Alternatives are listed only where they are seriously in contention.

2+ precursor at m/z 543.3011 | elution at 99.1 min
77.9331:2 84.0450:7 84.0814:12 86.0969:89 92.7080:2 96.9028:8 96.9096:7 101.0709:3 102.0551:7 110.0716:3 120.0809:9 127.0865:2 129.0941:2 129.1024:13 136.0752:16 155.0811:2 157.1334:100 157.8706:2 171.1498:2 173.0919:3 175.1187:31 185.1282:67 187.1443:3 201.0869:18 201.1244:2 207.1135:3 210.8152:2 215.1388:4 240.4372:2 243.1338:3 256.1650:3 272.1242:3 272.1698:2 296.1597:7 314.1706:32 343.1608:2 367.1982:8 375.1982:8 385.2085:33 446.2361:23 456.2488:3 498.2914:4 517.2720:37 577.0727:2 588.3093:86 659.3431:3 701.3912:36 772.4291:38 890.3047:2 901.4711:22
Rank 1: ALEAIAAAAER
Probability correct: 99%
Formula: C46H80N14O16; Matched intensity: 86%; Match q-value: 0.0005; Termini: one end was not made by the enzyme
Annotated peaks:
| m/z | ion |
|---|---|
| 175.1187 | y1 +R |
| 375.1982 | y3 +AE |
| 446.2361 | y4 +A |
| 517.2720 | y5 +A |
| 588.3093 | y6 +A |
| 701.3912 | y7 +I |
| 772.4291 | y8 +A |
| 901.4711 | y9 +E |
| 185.1282 | b2 +AL |
| 314.1706 | b3 +E |
| 385.2085 | b4 +A |
| 498.2914 | b5 +I |
| 296.1597 | b3-H2O |
| 367.1982 | b4-H2O |
| 157.1334 | a2 |
| 173.0919 | int(EA-CO) |
| 201.0869 | int(EA) |
| 215.1388 | int(LE-CO) |
| 243.1338 | int(LE) |
| 256.1650 | int(AIA) |
| 272.1242 | int(AAE) |
| 343.1608 | int(AAAE) |
| 84.0450 | imm. E-H2O |
| 86.0969 | imm. L/I |
| 102.0551 | imm. E |

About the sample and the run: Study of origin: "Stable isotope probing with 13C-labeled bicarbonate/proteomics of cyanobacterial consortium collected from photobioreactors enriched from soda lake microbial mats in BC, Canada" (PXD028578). Taxon: Phormidium sp. OSCR. Recorded for this sample: material: cell pellet; treatment: 13C-bicarbonate (2% 13C); setting: stirred photobioreactor, 16:8 h light:dark. Proteins were proteolysed with trypsin. The fragmentation method was HCD, and the measurements were made on Q Exactive.